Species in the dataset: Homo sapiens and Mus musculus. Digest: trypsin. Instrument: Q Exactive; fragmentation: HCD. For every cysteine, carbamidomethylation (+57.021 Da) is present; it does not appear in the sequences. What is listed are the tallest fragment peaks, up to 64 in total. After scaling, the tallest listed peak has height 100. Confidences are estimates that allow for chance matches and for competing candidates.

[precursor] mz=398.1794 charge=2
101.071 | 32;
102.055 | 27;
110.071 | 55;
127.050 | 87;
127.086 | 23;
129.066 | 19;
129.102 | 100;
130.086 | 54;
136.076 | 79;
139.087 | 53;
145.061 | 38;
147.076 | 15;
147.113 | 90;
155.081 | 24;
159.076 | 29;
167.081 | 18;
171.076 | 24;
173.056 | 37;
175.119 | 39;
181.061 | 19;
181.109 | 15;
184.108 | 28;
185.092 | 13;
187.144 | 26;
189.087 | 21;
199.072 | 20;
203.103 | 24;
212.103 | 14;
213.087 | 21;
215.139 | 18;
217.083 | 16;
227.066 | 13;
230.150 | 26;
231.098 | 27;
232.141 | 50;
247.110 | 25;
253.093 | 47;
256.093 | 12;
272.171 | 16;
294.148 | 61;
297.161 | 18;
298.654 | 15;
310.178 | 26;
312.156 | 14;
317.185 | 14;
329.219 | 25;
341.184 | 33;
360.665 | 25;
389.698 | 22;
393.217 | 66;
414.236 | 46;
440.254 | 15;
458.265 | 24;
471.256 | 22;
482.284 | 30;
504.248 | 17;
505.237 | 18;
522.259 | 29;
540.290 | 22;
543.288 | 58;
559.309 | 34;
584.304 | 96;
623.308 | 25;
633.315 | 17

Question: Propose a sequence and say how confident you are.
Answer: GDTEVM(+15.99)K
Conf.: 0.90

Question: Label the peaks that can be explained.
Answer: 129.102 (y1-H2O+), 147.113 (y1+), 393.217 (y3+), 294.148 (y2+), 130.086 (y1-NH3+), 145.061 (a2+), 173.056 (b2+), 559.309 (y5-CH4SO+), 522.259 (y4+), 102.055 (imm E), 230.150 (y2-CH4SO+), 360.665 (y6-H2O++), 329.219 (y3-CH4SO+), 623.308 (y5+), 458.265 (y4-CH4SO+), 505.237 (y4-NH3+), 504.248 (y4-H2O+), 312.156 (y5++), 256.093 (b3-H2O+)

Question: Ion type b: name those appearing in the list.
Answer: b2.

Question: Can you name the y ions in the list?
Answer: y1, y2, y3, y4 and y5.